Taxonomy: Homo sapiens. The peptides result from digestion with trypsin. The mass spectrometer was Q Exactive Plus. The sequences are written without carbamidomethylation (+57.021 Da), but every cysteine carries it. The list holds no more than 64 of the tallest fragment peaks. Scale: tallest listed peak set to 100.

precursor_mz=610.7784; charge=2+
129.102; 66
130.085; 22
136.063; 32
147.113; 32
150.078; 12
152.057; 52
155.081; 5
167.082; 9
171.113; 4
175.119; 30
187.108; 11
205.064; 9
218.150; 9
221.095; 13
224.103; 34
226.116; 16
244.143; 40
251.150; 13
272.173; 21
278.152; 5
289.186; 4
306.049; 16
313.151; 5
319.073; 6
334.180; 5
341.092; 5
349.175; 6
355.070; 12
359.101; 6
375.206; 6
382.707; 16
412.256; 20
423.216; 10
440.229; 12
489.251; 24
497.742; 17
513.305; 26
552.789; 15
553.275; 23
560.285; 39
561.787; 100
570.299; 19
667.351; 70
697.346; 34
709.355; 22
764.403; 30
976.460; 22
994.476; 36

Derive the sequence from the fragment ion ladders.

For the precursor at m/z 610.7784 in charge state 2+, the neutral mass is 1219.542 Da.

y series (read from the C-terminus; start 19.018, water plus a proton):
y1 147.113: +128.095 = K
y2 278.152: +131.039 = M
y3 375.206: +97.054 = P
y? 489.251: +114.045 = maybe N, or G + G
y? 560.285: +71.034 = A
y? 697.346: +137.061 = H
Last y -> MH+ (whole peptide): 523.20 = an unresolved gap

Sequence with mass gaps: [523.20]HA[114.045]PMK.

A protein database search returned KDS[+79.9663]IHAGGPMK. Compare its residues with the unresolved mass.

KDS[+79.9663]I weighs 523.204, for the gap of 523.20.
GG weighs 114.043, for the gap of 114.045.
Its calculated mass is 1219.542 Da, and the precursor gives 1219.542.

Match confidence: very strong
Peak assignments: y1-H2O+ at 129.102; y1-NH3+ at 130.085; y1+ at 147.113; b2-H2O+ at 226.116; y2+ at 278.152; b3-H3PO4+ at 313.151; y7++ at 349.175; y3+ at 375.206; b9-H3PO4++ at 423.216; y9-H3PO4++ at 440.229; y5+ at 489.251; y10-H3PO4++ at 497.742; y6+ at 560.285; precursor-H3PO4++ at 561.787; y7+ at 697.346; b10-H3PO4+ at 976.460; y10-H3PO4+ at 994.476